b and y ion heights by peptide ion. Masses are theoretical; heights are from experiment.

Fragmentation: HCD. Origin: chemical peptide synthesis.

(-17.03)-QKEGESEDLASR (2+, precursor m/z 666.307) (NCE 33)
1. 175.119 (21) (y1)
2. 240.134 (100) (b2)
3. 262.151 (27) (y2)
4. 333.188 (39) (y3)
5. 369.177 (54) (b3)
6. 426.198 (19) (b4)
7. 446.272 (61) (y4)
8. 555.241 (16) (b5)
9. 561.299 (37) (y5)
10. 610.791 (4) (y11^2+)
11. 642.273 (4) (b6)
12. 690.342 (26) (y6)
13. 771.316 (3) (b7)
14. 777.374 (88) (y7)
15. 886.342 (8) (b8)
16. 906.416 (17) (y8)
17. 963.438 (57) (y9)
18. 999.427 (2) (b9)
19. 1092.480 (36) (y10)

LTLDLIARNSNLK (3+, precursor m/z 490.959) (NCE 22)
1. 215.139 (15) (b2)
2. 458.272 (2) (y8^2+)
3. 514.814 (5) (y9^2+)
4. 572.328 (17) (y10^2+)
5. 628.870 (100) (y11^2+)
6. 679.394 (52) (y12^2+)

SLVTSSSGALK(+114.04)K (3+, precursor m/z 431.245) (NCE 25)
1. 147.113 (13) (y1)
2. 201.123 (100) (b2)
3. 251.671 (3) (y3^2+)
4. 287.190 (4) (y4^2+)
5. 300.192 (14) (b3)
6. 359.216 (7) (y6^2+)
7. 389.251 (19) (y2)
8. 401.239 (4) (b4)
9. 402.732 (6) (y7^2+)
10. 446.248 (15) (y8^2+)
11. 488.271 (8) (b5)
12. 496.772 (32) (y9^2+)
13. 502.335 (26) (y3)
14. 546.306 (38) (y10^2+)
15. 573.372 (19) (y4)
16. 630.393 (41) (y5)
17. 717.425 (36) (y6)
18. 804.457 (46) (y7)
19. 891.489 (56) (y8)
20. 992.537 (15) (y9)

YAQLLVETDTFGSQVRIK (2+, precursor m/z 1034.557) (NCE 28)
1. 235.108 (7) (b2)
2. 363.166 (63) (b3)
3. 416.298 (8) (y3)
4. 476.250 (46) (b4)
5. 515.366 (6) (y4)
6. 589.334 (40) (b5)
7. 643.425 (5) (y5)
8. 688.403 (15) (b6)
9. 730.457 (6) (y6)
10. 740.394 (5) (y13^2+)
11. 787.478 (22) (y7)
12. 796.936 (10) (y14^2+)
13. 817.445 (15) (b7)
14. 853.478 (14) (y15^2+)
15. 917.507 (17) (y16^2+)
16. 934.547 (8) (y8)
17. 953.026 (8) (y17^2+)
18. 1033.520 (7) (b9)
19. 1150.621 (24) (y10)
20. 1251.669 (49) (y11)
21. 1380.712 (100) (y12)
22. 1479.780 (92) (y13)
23. 1592.864 (42) (y14)
24. 1705.948 (13) (y15)

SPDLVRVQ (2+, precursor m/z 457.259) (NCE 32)
1. 147.076 (7) (y1)
2. 185.092 (21) (b2)
3. 246.145 (9) (y2)
4. 300.119 (24) (b3)
5. 307.703 (1) (y5^2+)
6. 334.690 (2) (b6^2+)
7. 402.246 (15) (y3)
8. 413.203 (4) (b4)
9. 413.743 (38) (y7^2+)
10. 501.314 (45) (y4)
11. 614.398 (45) (y5)
12. 668.373 (6) (b6)
13. 729.425 (100) (y6)
14. 826.478 (7) (y7)

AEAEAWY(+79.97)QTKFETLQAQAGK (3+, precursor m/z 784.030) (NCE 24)
1. 147.113 (5) (y1)
2. 201.087 (64) (b2)
3. 272.124 (31) (b3)
4. 275.171 (3) (y3)
5. 401.167 (21) (b4)
6. 403.230 (3) (y4)
7. 472.204 (11) (b5)
8. 474.267 (5) (y5)
9. 602.326 (5) (y6)
10. 610.835 (10) (y11^2+)
11. 629.761 (7) (b10^2+)
12. 658.283 (10) (b6)
13. 661.359 (4) (y12^2+)
14. 703.295 (5) (b11^2+)
15. 715.410 (5) (y7)
16. 816.457 (17) (y8)
17. 846.903 (48) (y14^2+)
18. 901.313 (4) (b7)
19. 939.943 (88) (y15^2+)
20. 945.500 (15) (y9)
21. 975.461 (100) (y16^2+)
22. 1039.983 (39) (y17^2+)
23. 1075.501 (94) (y18^2+)
24. 1092.568 (33) (y10)
25. 1130.419 (11) (b9)

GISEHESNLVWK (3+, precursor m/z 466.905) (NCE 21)
1. 147.113 (1) (y1)
2. 171.113 (6) (b2)
3. 333.192 (4) (y2)
4. 432.261 (3) (y3)
5. 506.764 (8) (y8^2+)
6. 545.345 (1) (y4)
7. 571.285 (2) (y9^2+)
8. 614.801 (100) (y10^2+)
9. 746.420 (1) (y6)
10. 854.364 (1) (b8)
11. 875.462 (2) (y7)

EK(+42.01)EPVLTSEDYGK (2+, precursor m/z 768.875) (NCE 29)
1. 147.113 (3) (y1)
2. 204.134 (5) (y2)
3. 300.155 (27) (b2)
4. 367.198 (9) (y3)
5. 429.198 (22) (b3)
6. 482.225 (6) (y4)
7. 554.780 (21) (y10^2+)
8. 611.267 (4) (y5)
9. 619.301 (1) (y11^2+)
10. 625.319 (2) (b5)
11. 698.299 (21) (y6)
12. 738.403 (1) (b6)
13. 799.347 (36) (y7)
14. 912.431 (40) (y8)
15. 1011.499 (8) (y9)
16. 1108.552 (100) (y10)
17. 1237.595 (25) (y11)

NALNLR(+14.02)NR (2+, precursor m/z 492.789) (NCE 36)
1. 175.119 (47) (y1)
2. 186.087 (100) (b2)
3. 286.685 (7) (y4^2+)
4. 289.162 (23) (y2)
5. 299.171 (34) (b3)
6. 343.706 (6) (y5^2+)
7. 400.248 (18) (y6^2+)
8. 413.214 (10) (b4)
9. 435.767 (22) (y7^2+)
10. 459.279 (3) (y3)
11. 526.298 (4) (b5)
12. 572.363 (4) (y4)
13. 686.406 (10) (y5)
14. 696.415 (7) (b6)
15. 799.490 (7) (y6)
16. 810.458 (14) (b7)

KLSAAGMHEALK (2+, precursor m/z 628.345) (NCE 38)
1. 147.113 (55) (y1)
2. 242.186 (33) (b2)
3. 260.197 (18) (y2)
4. 329.218 (9) (b3)
5. 331.234 (21) (y3)
6. 398.710 (30) (b8^2+)
7. 460.277 (24) (y4)
8. 463.232 (55) (b9^2+)
9. 498.750 (36) (b10^2+)
10. 507.755 (6) (y10^2+)
11. 564.298 (9) (y11^2+)
12. 597.336 (42) (y5)
13. 659.354 (18) (b7)
14. 785.397 (30) (y7)
15. 796.413 (6) (b8)
16. 856.435 (33) (y8)
17. 927.472 (33) (y9)
18. 996.493 (24) (b10)
19. 1014.504 (100) (y10)
20. 1109.577 (15) (b11)
21. 1127.588 (33) (y11)

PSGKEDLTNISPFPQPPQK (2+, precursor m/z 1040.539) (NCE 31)
1. 147.113 (1) (y1)
2. 185.092 (2) (b2)
3. 242.114 (2) (b3)
4. 370.208 (10) (b4)
5. 372.224 (11) (y3)
6. 469.277 (100) (y4)
7. 499.251 (7) (b5)
8. 614.278 (9) (b6)
9. 694.388 (27) (y6)
10. 727.362 (13) (b7)
11. 806.404 (1) (b15^2+)
12. 828.410 (8) (b8)
13. 841.457 (5) (y7)
14. 919.986 (1) (y16^2+)
15. 938.509 (25) (y8)
16. 942.453 (7) (b9)
17. 948.497 (4) (y17^2+)
18. 992.013 (2) (y18^2+)
19. 1025.542 (40) (y9)
20. 1055.537 (18) (b10)
21. 1138.625 (7) (y10)
22. 1142.569 (12) (b11)
23. 1252.668 (9) (y11)
24. 1353.716 (15) (y12)
25. 1386.690 (9) (b13)
26. 1466.800 (6) (y13)
27. 1581.827 (6) (y14)
28. 1611.801 (19) (b15)
29. 1710.870 (5) (y15)

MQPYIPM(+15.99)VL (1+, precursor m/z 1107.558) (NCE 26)
1. 260.106 (6) (b2)
2. 357.159 (1) (b3)
3. 378.206 (2) (y3)
4. 475.258 (100) (y4)
5. 520.222 (10) (b4)
6. 588.343 (7) (y5)
7. 633.307 (22) (b5)
8. 848.459 (26) (y7)
9. 976.463 (5) (b8)

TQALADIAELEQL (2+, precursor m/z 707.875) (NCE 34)
1. 132.102 (25) (y1)
2. 230.114 (95) (b2)
3. 260.160 (61) (y2)
4. 301.151 (100) (b3)
5. 389.203 (14) (y3)
6. 414.235 (35) (b4)
7. 485.272 (32) (b5)
8. 502.287 (4) (y4)
9. 600.299 (61) (b6)
10. 713.383 (46) (b7)
11. 784.420 (35) (b8)
12. 913.463 (51) (b9)
13. 1026.547 (7) (b10)